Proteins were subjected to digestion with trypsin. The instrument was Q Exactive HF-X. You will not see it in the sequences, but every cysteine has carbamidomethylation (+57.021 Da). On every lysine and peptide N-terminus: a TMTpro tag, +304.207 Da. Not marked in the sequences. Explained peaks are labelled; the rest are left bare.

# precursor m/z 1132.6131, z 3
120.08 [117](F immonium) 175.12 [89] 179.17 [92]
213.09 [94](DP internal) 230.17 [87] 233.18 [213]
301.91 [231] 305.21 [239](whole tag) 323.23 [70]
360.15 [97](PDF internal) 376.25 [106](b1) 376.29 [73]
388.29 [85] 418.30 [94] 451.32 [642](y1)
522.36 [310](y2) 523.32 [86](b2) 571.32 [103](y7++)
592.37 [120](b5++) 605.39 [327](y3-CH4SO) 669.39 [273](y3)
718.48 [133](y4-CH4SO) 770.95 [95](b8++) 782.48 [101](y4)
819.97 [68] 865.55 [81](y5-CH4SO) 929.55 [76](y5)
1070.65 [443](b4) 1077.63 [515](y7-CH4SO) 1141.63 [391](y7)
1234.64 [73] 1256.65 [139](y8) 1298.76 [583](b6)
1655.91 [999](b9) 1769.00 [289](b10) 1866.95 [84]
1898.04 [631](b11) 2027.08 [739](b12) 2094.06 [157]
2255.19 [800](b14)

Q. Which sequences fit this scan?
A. AFKDIDIEDLEELDPDFIM[Oxidation]AK
Certainty: 99%